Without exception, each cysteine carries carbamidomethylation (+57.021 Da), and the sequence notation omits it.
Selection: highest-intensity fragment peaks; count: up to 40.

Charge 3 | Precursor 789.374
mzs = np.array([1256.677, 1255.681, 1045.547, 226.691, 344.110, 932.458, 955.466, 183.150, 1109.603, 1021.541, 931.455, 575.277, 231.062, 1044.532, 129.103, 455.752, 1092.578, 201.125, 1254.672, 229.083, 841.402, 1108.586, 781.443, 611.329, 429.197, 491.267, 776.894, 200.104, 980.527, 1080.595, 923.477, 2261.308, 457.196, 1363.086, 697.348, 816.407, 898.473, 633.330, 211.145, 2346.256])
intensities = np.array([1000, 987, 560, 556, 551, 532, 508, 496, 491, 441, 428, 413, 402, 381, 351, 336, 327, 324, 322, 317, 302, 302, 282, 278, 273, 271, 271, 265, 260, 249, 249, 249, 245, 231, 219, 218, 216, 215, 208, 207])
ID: [Acetyl]-ADDIDIEAM[Oxidation]LEAPYKKDENK (highly likely, 90%)
Mods: acetylation on the N-terminus and oxidation on M9
Elemental formula: C101H160N24O39S
Intensity explained: 26%
Bond coverage: 8 of 19
Protein match: RNA-binding protein 39 (RBM39, Q14498)
Residues: 2-21
Species: Homo sapiens
Residues whose order the peaks leave open: A1-D2, D5-E7, A8-E11, P13-K15, D17-K20
Annotation:
m/z 344.110: b_3
m/z 955.466: y_16(2+)
m/z 1021.541: y_8
m/z 931.455: b_16(2+)
m/z 129.103: y_1-H2O
m/z 1092.578: y_9
m/z 229.083: b_2
m/z 776.894: y_13(2+)
m/z 923.477: y_16-CH4SO(2+)
m/z 457.196: b_4
m/z 633.330: y_5
Probable co-eluting peptide: VGRPSNIGQAQPIIDQLAEEAR, 3+, precursor 788.09. Ions: b_6 611.329, b_10 980.527, y_9 1044.532, y_11 1254.672

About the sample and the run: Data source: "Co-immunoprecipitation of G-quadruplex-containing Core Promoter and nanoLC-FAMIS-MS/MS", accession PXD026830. The sample was obtained from Homo sapiens. The sample: strain: HEK293T; material: nuclear extract; extract: pull-down with biotinylated G4-containing core promoter DNA; treatment: TMPyP4; dose: 20 µM. Digestion enzyme: trypsin. Instrument and fragmentation method: Orbitrap Exploris 480, HCD.